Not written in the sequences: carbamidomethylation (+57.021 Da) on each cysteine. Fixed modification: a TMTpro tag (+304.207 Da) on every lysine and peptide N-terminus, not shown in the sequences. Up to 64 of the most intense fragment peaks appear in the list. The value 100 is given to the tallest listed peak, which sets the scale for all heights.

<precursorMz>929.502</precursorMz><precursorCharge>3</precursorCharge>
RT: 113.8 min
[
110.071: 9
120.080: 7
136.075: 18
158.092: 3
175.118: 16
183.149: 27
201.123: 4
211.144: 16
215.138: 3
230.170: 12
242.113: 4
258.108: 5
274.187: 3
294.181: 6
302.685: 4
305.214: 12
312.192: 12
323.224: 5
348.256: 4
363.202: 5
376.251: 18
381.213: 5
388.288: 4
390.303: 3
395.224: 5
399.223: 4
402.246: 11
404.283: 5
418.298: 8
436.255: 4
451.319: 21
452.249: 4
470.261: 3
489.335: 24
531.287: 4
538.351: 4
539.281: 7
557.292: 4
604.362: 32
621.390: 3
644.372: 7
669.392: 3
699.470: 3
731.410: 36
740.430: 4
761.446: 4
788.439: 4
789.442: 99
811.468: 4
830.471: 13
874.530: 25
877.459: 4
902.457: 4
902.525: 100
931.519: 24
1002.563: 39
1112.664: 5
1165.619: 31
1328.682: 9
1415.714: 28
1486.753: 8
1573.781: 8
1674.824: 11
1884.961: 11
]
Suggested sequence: ALDQGIPITSASYYATVSLEQVR (prob. 0.99)
PTMs: only the fixed ones | Monoisotopic mass: 2785.4823 Da | Intensity explained: 82% | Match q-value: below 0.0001 | Source protein: Queuosine 5'-phosphate N-glycosylase/hydrolase (QNG1, G3X8U3) | Location: 107-129 | Protein's organism: Mus musculus
Labelled peaks:
[
110.071: 9 (?)
120.080: 7 (?)
136.075: 18 (imm(Y))
158.092: 3 (y1-NH3)
175.118: 16 (y1)
183.149: 27 (int IP-CO)
201.123: 4 (int TV)
211.144: 16 (int IP)
215.138: 3 (int IT)
230.170: 12 (?)
242.113: 4 (?)
258.108: 5 (int EQ)
274.187: 3 (y2)
294.181: 6 (int PIT-H2O)
302.685: 4 (?)
305.214: 12 (whole tag)
312.192: 12 (int PIT)
323.224: 5 (?)
348.256: 4 (a1)
363.202: 5 (?)
376.251: 18 (b1)
381.213: 5 (?)
388.288: 4 (?)
390.303: 3 (?)
395.224: 5 (?)
399.223: 4 (int PITS)
402.246: 11 (y3)
404.283: 5 (?)
418.298: 8 (?)
436.255: 4 (?)
451.319: 21 (?)
452.249: 4 (?)
470.261: 3 (int LEQV)
489.335: 24 (b2)
531.287: 4 (y4)
538.351: 4 (?)
539.281: 7 (?)
557.292: 4 (int PITSAS)
604.362: 32 (b3)
621.390: 3 (?)
644.372: 7 (y5)
669.392: 3 (?)
699.470: 3 (?)
731.410: 36 (y6)
740.430: 4 (?)
761.446: 4 (a5)
788.439: 4 (?)
789.442: 99 (b5)
811.468: 4 (?)
830.471: 13 (y7)
874.530: 25 (a6)
877.459: 4 (?)
902.457: 4 (?)
902.525: 100 (b6)
931.519: 24 (y8)
1002.563: 39 (y9)
1112.664: 5 (b8)
1165.619: 31 (y10)
1328.682: 9 (y11)
1415.714: 28 (y12)
1486.753: 8 (y13)
1573.781: 8 (y14)
1674.824: 11 (y15)
1884.961: 11 (y17)
]

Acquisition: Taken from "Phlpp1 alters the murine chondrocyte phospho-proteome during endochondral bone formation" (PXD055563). Source species: Mus musculus. Conditions of this sample: material: chondrocytes; extract: total protein (unenriched); fraction: 06. Digested with trypsin. The instrument used was Orbitrap Fusion Lumos.